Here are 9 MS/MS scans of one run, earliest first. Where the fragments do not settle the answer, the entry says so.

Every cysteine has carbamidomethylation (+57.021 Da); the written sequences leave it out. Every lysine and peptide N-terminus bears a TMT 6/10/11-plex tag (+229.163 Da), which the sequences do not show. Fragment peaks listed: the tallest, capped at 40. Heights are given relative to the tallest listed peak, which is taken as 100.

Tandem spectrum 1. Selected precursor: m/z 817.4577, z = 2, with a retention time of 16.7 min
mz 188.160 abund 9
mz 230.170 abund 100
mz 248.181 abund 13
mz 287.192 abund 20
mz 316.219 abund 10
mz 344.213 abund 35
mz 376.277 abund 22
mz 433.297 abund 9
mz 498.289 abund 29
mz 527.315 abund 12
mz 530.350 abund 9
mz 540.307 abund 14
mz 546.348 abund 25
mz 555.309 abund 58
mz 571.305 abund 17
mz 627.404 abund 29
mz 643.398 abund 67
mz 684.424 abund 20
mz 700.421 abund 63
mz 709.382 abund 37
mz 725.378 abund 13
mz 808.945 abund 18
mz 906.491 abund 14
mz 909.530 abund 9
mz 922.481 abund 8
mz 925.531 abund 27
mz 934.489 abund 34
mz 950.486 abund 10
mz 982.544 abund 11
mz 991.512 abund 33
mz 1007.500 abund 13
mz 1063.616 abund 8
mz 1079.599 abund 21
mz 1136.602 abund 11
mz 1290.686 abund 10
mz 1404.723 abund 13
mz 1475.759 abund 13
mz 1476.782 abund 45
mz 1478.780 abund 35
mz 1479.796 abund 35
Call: GGPGGPGPQGPP(+15.99)GK, fair
Peak annotations:
376.277	y1
433.297	y2
546.348	y3
643.398	y4
700.421	y5
925.531	y7
982.544	y8
1079.599	y9
540.307	y9(2+)
1290.686	y12
287.192	b1
344.213	b2
498.289	b4
555.309	b5
709.382	b7
934.489	b9
991.512	b10
316.219	a2
527.315	a5
808.945	parent-NH3(2+)
230.170	cleaved tag

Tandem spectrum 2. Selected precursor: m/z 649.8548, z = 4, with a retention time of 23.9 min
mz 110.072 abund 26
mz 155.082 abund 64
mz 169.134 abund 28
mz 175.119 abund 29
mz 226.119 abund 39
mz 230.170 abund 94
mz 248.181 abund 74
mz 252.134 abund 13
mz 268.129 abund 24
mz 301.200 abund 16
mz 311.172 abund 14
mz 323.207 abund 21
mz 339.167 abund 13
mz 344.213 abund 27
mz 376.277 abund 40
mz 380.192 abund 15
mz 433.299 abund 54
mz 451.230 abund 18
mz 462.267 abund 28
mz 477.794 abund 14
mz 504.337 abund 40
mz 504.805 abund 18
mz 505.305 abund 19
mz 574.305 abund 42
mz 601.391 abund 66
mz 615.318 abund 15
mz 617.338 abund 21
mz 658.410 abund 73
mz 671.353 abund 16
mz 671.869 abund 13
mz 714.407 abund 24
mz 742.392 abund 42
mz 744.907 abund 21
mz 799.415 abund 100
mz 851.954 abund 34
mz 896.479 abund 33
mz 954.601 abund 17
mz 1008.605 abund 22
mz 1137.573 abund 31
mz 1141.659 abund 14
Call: GETGPAGPAGPVGPVGARGPAGPQGPR isolated at M+3, tentative
Peak annotations:
175.119	y1
574.305	b4
671.353	b5
742.392	b6
799.415	b7
896.479	b8
226.119	internal GPA
311.172	internal GPVG
380.192	internal PQGP
451.230	internal PAGPQ
230.170	cleaved tag

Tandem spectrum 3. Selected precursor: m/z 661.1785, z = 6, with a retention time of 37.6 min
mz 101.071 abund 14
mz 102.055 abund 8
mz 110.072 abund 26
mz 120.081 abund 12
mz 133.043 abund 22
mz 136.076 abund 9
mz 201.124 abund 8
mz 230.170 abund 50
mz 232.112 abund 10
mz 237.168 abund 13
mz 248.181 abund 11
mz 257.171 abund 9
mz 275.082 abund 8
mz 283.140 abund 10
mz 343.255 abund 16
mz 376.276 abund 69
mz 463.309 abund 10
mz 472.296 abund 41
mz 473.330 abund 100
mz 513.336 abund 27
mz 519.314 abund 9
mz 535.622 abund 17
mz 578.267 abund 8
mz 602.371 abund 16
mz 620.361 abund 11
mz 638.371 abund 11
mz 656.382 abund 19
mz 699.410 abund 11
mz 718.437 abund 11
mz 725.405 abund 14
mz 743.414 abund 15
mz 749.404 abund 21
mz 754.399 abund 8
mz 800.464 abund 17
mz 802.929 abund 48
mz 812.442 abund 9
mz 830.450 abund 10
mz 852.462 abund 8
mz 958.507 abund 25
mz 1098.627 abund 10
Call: IEPSSSQVAEGQTLDLNCVVPGQSHAQVTWHK isolated at M+1, good / IEPSSSQVAEGQTLDLN(+0.98)CVVPGQSHAQVTWHK, speculative
Peak annotations (top candidate):
376.276	y1
513.336	y2
257.171	y2(2+)
699.410	y3
800.464	y4
1098.627	y7
754.399	y11(2+)
802.929	y12(2+)
535.622	y12(3+)
852.462	y13(2+)
343.255	b1
472.296	b2
656.382	b4
743.414	b5
830.450	b6
958.507	b7
638.371	b4-H2O
725.405	b5-H2O
812.442	b6-H2O
201.124	internal VT
275.082	internal NC
283.140	internal PGQ
578.267	internal PGQSHA
101.071	imm. Q
102.055	imm. E
110.072	imm. H
133.043	imm. C(cam)
230.170	cleaved tag

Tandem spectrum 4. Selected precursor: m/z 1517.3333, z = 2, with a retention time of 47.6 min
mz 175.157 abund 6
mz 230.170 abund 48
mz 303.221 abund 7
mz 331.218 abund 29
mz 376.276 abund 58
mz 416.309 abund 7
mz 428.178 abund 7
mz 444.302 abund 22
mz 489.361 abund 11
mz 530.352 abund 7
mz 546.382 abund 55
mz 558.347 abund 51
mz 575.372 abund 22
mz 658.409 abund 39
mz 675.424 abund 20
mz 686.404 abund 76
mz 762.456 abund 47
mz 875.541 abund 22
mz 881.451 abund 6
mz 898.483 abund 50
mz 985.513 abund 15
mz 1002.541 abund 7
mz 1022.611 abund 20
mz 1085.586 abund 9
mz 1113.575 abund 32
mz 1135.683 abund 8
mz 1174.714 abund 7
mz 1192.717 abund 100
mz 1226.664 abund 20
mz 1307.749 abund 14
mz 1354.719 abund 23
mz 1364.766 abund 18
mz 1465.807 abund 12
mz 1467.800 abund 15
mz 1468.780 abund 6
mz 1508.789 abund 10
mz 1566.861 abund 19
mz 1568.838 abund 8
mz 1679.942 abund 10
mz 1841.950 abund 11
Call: TLNQPDSQLQLTTGN(+0.98)GLFLSEGLK, firm
Peak annotations:
376.276	y1
489.361	y2
546.382	y3
675.424	y4
762.456	y5
875.541	y6
1022.611	y7
1135.683	y8
1192.717	y9
1307.749	y10
1364.766	y11
1465.807	y12
1566.861	y13
1679.942	y14
331.218	b1
444.302	b2
558.347	b3
686.404	b4
898.483	b6
985.513	b7
1113.575	b8
1226.664	b9
1354.719	b10
1467.800	b11
1568.838	b12
1841.950	b15
1174.714	y9-H2O
881.451	b6-NH3
303.221	a1
416.309	a2
530.352	a3
658.409	a4
1085.586	a8
428.178	internal QPDS
230.170	cleaved tag

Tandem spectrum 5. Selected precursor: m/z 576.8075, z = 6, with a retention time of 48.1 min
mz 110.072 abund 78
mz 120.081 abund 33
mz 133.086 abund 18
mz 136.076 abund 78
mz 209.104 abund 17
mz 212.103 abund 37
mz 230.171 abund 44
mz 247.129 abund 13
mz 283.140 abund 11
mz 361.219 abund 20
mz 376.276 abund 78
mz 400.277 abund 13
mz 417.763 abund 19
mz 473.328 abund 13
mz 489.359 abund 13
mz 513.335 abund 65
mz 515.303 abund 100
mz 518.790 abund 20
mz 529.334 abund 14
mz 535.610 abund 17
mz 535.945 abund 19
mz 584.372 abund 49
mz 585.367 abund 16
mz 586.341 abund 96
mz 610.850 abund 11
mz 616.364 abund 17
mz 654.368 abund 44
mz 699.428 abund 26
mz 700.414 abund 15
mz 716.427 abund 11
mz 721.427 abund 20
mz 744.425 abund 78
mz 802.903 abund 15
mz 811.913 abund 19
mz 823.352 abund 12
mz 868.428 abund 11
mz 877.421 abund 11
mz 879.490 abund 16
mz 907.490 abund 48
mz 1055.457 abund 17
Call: VADALTN(+0.98)AVAHVDDMPNALSALSDLHAHK, good
Peak annotations:
376.276	y1
513.335	y2
584.372	y3
721.427	y4
361.219	y4(2+)
417.763	y5(2+)
518.790	y7(2+)
610.850	y9(2+)
654.368	y10(2+)
400.277	b2
515.303	b3
586.341	b4
699.428	b5
811.913	b14(2+)
802.903	b14-H2O(2+)
868.428	b15-H2O(2+)
209.104	internal AH
212.103	internal PN
283.140	internal PNA
110.072	imm. H
230.171	cleaved tag

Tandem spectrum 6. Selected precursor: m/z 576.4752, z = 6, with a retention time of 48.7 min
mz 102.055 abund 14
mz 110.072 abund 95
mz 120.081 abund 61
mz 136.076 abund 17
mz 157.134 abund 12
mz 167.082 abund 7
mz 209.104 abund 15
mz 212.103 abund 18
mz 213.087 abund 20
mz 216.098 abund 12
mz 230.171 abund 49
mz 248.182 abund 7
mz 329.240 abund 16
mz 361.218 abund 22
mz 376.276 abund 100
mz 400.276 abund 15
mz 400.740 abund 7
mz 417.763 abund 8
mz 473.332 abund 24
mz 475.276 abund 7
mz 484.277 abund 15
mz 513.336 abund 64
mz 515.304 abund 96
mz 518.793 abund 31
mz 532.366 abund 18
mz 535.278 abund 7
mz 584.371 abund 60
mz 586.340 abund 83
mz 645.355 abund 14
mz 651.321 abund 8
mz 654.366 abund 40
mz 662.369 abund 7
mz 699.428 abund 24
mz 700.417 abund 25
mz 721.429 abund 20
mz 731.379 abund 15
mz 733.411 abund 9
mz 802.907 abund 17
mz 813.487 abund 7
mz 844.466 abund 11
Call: VADALTN(-17.03)AVAHVDDM(+15.99)PNALSALSDLHAHK, speculative / VADALTN(-17.03)AVAHVDDMP(+15.99)NALSALSDLHAHK, speculative
Peak annotations (top candidate):
376.276	y1
513.336	y2
584.371	y3
721.429	y4
361.218	y4(2+)
417.763	y5(2+)
475.276	y6(2+)
518.793	y7(2+)
654.366	y10(2+)
329.240	b1
400.276	b2
515.304	b3
586.340	b4
699.428	b5
802.907	b14(2+)
645.355	y10-H2O(2+)
209.104	internal AH
212.103	internal PN
110.072	imm. H
230.171	cleaved tag

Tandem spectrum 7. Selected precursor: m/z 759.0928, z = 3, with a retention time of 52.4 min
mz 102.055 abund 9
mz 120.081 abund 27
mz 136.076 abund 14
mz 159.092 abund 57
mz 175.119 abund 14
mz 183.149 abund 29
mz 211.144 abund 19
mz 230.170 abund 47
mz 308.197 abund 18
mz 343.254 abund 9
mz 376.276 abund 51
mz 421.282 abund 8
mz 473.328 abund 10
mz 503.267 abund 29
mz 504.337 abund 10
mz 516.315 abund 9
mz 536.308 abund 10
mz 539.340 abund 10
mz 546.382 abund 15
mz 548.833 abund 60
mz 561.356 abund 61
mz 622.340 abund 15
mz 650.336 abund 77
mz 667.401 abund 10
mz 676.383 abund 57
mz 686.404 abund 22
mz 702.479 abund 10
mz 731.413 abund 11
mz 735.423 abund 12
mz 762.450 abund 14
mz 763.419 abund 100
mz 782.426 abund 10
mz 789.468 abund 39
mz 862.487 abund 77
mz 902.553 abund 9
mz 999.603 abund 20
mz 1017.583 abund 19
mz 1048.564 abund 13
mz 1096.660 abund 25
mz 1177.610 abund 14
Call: DSAFLVWEPPIIDGGAK isolated at M+2, firm
Peak annotations:
376.276	y1
504.337	y3
561.356	y4
676.383	y5
789.468	y6
902.553	y7
999.603	y8
1096.660	y9
548.833	y9(2+)
503.267	b3
650.336	b4
763.419	b5
862.487	b6
1048.564	b7
1177.610	b8
622.340	a4
735.423	a5
183.149	internal PI-CO
211.144	internal PI
308.197	internal PPI
421.282	internal PPII
536.308	internal PPIID
102.055	imm. E
120.081	imm. F
159.092	imm. W
230.170	cleaved tag

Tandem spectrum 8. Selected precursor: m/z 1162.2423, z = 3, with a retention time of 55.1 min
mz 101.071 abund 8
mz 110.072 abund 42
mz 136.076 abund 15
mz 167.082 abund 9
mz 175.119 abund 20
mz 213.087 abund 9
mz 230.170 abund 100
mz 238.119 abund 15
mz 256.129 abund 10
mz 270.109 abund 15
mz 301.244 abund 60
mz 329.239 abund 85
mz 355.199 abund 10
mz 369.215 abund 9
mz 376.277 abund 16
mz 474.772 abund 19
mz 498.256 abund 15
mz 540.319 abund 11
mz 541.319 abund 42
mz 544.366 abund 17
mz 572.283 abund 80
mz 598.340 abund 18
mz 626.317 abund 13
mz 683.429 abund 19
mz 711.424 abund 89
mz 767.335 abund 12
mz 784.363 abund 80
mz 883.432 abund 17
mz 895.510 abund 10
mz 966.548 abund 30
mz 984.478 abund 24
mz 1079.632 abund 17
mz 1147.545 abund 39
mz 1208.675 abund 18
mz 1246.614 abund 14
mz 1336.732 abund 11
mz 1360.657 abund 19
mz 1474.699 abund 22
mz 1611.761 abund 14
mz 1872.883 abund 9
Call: VPDGLPSALEQLYMEHNNVYTVPDSYFR isolated at M+1, firm
Peak annotations:
175.119	y1
572.283	y4
784.363	y6
883.432	y7
984.478	y8
1147.545	y9
1246.614	y10
1360.657	y11
1474.699	y12
1611.761	y13
329.239	b1
541.319	b3
598.340	b4
711.424	b5
895.510	b7
966.548	b8
1079.632	b9
1208.675	b10
1336.732	b11
767.335	y6-NH3
301.244	a1
683.429	a5
213.087	internal PD
238.119	internal PSA-H2O
256.129	internal PSA
270.109	internal PDG
355.199	internal GLPS
369.215	internal LPSA
498.256	internal PSALE
626.317	internal PSALEQ
101.071	imm. Q
110.072	imm. H
136.076	imm. Y
230.170	cleaved tag

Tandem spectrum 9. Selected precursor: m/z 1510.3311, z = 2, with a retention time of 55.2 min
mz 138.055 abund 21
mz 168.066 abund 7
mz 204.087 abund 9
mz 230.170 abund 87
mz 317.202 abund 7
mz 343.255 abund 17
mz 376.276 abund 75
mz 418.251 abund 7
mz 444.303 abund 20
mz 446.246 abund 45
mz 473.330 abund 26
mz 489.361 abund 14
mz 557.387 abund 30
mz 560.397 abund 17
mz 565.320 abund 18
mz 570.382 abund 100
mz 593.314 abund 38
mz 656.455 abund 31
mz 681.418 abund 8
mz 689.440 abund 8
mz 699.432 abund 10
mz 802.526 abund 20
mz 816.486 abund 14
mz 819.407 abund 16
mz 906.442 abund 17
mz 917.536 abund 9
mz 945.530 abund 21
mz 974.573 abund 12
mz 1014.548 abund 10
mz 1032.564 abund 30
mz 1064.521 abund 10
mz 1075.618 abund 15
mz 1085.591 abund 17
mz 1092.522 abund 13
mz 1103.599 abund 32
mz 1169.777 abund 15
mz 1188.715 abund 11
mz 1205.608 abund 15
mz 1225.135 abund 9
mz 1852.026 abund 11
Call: LTLVCESAP(+15.99)GPITMDLTGDLEALK isolated at M+1, fair / LTLVCESAPGPITM(+15.99)DLTGDLEALK isolated at M+1, speculative
Peak annotations (top candidate):
376.276	y1
489.361	y2
560.397	y3
689.440	y4
802.526	y5
974.573	y7
1075.618	y8
1188.715	y9
343.255	b1
444.303	b2
557.387	b3
656.455	b4
816.486	b5
945.530	b6
1032.564	b7
1103.599	b8
1014.548	b7-H2O
1085.591	b8-H2O
917.536	a6
230.170	cleaved tag

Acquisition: Source species: Homo sapiens. Sample details: run type: fraction series; material: synovial tissue; mixed groups: rheumatoid arthritis pools and osteoarthritis pools; extract: high pH reversed-phase peptide fraction. The protease here was trypsin. The instrument in this experiment was Q Exactive; ions were fragmented by HCD.